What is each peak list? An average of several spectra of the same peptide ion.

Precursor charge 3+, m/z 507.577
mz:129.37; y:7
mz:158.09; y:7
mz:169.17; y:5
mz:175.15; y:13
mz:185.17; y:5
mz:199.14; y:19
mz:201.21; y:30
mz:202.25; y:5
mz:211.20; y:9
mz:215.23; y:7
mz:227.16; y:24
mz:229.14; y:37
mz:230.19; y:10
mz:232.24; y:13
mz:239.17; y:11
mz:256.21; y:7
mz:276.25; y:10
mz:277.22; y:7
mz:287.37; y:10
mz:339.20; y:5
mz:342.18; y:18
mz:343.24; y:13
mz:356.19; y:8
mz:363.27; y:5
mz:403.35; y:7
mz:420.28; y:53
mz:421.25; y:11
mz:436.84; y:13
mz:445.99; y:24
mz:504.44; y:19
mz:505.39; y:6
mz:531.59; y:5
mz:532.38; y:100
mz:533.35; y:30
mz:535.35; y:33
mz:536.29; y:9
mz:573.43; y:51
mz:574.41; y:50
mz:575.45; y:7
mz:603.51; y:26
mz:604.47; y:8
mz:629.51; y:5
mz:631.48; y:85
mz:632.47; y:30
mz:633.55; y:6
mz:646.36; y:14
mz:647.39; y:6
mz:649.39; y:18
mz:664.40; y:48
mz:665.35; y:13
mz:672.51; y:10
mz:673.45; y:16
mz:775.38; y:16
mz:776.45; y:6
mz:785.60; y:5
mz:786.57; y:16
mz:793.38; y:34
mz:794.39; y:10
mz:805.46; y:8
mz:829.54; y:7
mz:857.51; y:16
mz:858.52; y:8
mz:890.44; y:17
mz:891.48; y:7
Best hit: VRFEVPEEDGMGR
Match confidence: 99%
Modified residues: none
Calculated monoisotopic mass: 1519.7089 Da
Intensity explained: 57%
Labelled peaks: 158.09 (y1-NH3), 175.15 (y1), 215.23 (y2-NH3), 232.24 (y2), 239.17 (b2-NH3), 256.21 (b2), 363.27 (y3), 403.35 (b3), 420.28 (y4), 421.25 (y4 13C), 436.84 (y8-H2O^2+), 445.99 (y8^2+), 532.38 (b4), 533.35 (b4 13C), 535.35 (y5), 536.29 (y5 13C), 631.48 (b5), 632.47 (b5 13C), 646.36 (y6-H2O), 647.39 (y6-H2O 13C), 664.40 (y6), 665.35 (y6 13C), 775.38 (y7-H2O), 776.45 (y7-H2O 13C), 793.38 (y7), 794.39 (y7 13C), 857.51 (b7), 858.52 (b7 13C), 890.44 (y8), 891.48 (y8 13C)

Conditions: The biological material was derived from Zea mays. Fragmentation technique: HCD. Fragment m/z values are accurate only to about 0.5.